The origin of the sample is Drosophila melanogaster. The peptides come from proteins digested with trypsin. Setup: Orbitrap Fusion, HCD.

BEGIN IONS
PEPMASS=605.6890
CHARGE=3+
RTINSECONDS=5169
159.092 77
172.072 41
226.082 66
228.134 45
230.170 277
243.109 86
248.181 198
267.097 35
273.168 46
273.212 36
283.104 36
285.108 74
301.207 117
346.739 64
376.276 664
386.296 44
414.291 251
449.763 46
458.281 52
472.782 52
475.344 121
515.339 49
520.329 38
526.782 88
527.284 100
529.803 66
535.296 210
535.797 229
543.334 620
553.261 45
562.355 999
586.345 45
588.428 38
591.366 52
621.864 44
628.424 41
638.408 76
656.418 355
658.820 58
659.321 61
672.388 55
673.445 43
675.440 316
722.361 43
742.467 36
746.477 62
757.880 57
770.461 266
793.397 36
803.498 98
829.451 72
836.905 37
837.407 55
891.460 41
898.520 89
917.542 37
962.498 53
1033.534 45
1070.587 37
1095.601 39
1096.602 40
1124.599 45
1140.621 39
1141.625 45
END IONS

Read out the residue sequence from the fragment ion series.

Precursor record: m/z 605.6890 | charge 3+ | neutral mass 1814.045 Da.

From the C-terminus, the y series, with water plus one proton (19.018) as its origin:
y1 376.276: +357.258 = K(+229.16)
y2 562.355: +186.079 = W
y3 675.440: +113.085 = L/I
y4 746.477: +71.037 = A
y5 803.498: +57.021 = G
y6 917.542: +114.044 = N
Gap from the last y ion to MH+: 897.51 = residues left unassigned

Here is the b series, read from the N-terminus and starting from a proton (1.007):
b1 301.207: +300.200 = A with the terminal +229.16
b2 414.291: +113.084 = L/I
b3 543.334: +129.043 = E
b4 656.418: +113.084 = L/I
b5 770.461: +114.043 = N
b6 898.520: +128.059 = Q
b ion 1140.621: +242.101 = a gap, perhaps N + Q
Between the last b ion and the whole peptide (MH+ - H2O): 656.42 = residues left unassigned

Peptide matched to the spectrum: (tmt)-AIELNQNGAIWK(tmt), computed mass 1814.046 Da. The masses do not tell L from I, so that choice is not read from the ladders.

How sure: 0.99
Peak assignments:
Imm-W 159.092
NG internal 172.072
LN internal 228.134
intact tag 230.170
NQ internal 243.109
y2-17^2 273.168
a1 273.212
b1 301.207
y1 376.276
a2 386.296
b2 414.291
a3 515.339
b3 543.334
y2 562.355
a4 628.424
b4-18 638.408
b4 656.418
y3 675.440
a5 742.467
y4 746.477
b5 770.461
y5 803.498
b6 898.520
y6 917.542
b9 1140.621
b9+i 1141.625